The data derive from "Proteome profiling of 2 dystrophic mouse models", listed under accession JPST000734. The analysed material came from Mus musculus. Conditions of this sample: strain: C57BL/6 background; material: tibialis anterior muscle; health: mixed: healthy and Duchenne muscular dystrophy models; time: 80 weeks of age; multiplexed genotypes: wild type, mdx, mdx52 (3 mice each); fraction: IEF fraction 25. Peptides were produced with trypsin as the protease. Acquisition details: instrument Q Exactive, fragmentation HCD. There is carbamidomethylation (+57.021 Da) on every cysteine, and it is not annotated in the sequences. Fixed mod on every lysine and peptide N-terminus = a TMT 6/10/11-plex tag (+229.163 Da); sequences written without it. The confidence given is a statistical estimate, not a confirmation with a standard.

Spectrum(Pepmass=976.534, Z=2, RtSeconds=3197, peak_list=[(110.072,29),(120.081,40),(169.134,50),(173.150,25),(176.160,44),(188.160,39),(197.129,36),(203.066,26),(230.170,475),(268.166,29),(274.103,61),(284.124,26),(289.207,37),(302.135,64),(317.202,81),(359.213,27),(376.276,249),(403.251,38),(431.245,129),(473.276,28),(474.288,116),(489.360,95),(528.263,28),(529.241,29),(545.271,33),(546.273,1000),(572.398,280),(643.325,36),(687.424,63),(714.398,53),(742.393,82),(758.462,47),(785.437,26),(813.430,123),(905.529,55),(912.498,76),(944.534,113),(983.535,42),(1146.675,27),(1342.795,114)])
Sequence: SNDPVAVAFADM(ox)LK
Chance of being right: 0.99
Modifications: oxidation on M12; Chemical formula: C81[13C]8H144N18[15N]2O26S; Calculated monoisotopic mass: 1951.0490 Da; Intensity explained: 87%; Bond coverage: 10 of 13; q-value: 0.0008; Organism: Mus musculus; Measured neutral mass: 1951.053 Da
Fragment ions: 546.273 b(3); 230.170 tag ion; 572.398 y(3)-64; 376.276 y(1); 431.245 b(2); 813.430 b(6); 1342.795 y(11)-64; 944.534 prec-64^2; 489.360 y(2); 742.393 b(5); 317.202 b(1); 912.498 b(7); 687.424 y(4)-64; 905.529 y(6)-64; 714.398 a(5); 169.134 int(PV-28); 758.462 y(5)-64; 983.535 b(8); 120.081 Imm-F; 403.251 a(2); 289.207 a(1); 643.325 b(4); 197.129 int(PV); 268.166 int(PVA); 529.241 b(3)-17; 528.263 b(3)-18; 1146.675 y(9)-64; 785.437 a(6)